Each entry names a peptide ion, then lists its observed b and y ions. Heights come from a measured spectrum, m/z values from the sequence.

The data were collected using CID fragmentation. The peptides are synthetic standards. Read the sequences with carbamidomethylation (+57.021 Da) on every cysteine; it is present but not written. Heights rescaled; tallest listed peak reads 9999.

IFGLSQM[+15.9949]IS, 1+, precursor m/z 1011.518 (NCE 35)
906.475[9999] b8
793.391[2199] b7
751.365[1600] y7
646.356[1400] b6
581.260[600] y5
494.228[300] y4
694.344[300] y6
366.169[200] y3
431.265[200] b4
898.434[200] y8
518.297[100] b5

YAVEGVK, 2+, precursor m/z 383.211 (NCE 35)
531.314[9999] y5
235.108[4099] b2
602.351[2400] y6
432.245[1300] y4
303.203[700] y3
147.113[400] y1
334.176[400] b3
463.219[200] b4
619.309[200] b6

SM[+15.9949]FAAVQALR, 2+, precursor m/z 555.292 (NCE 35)
875.510[9999] y8
657.404[5068] y6
728.441[4384] y7
586.367[4108] y5
487.299[3835] y4
524.217[3288] b5
453.180[2466] b4
235.075[2192] b2
382.143[2192] b3
623.286[1918] b6
359.240[1781] y3
935.466[1233] b9
288.203[959] y2
822.381[959] b8
751.344[822] b7
438.259[548] y8^2
511.776[548] y9^2
175.119[411] y1